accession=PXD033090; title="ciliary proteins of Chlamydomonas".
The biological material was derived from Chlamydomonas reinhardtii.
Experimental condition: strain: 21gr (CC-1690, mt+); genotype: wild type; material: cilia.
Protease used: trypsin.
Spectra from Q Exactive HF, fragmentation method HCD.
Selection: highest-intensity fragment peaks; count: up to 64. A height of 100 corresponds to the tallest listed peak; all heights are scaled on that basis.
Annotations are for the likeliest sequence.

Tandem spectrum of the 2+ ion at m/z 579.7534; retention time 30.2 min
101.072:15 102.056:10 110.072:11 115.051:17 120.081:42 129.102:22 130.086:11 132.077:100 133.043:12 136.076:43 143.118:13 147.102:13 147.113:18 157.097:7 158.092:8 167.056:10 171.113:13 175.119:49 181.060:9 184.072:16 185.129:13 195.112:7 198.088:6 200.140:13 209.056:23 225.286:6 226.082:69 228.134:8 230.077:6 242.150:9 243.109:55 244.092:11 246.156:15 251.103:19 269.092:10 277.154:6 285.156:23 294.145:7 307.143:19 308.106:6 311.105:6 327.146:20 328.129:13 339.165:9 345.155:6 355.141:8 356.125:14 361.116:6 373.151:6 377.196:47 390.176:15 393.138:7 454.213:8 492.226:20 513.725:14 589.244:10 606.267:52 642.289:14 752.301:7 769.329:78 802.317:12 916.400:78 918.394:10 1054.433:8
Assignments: y1 +R (175.119), y2 +A (246.156), y3 +M (377.196), y4 +D (492.226), y5 +N (606.267), y6 +Y (769.329), y7 +F (916.400), b2 +NQ (243.109), b3 +F (390.176), y1-17 (158.092), y5-17 (589.244), y6-17 (752.301), y8-18^2 (513.725), b2-17 (226.082), b3-17 (373.151), ND internal (230.077), NDM internal (361.116), YND internal (393.138), imm. Q (101.072), imm. F (120.081), imm. Y (136.076)
Candidates, best first:
1) NQFYNDMAR	very high
Molecular formula: C49H71N15O16S; Monoisotopic mass: 1157.4924 Da; Cleavages seen: 7 of 8; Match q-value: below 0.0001; Observed mass: 1157.492 Da; Stretches of unproven order: N1-Q2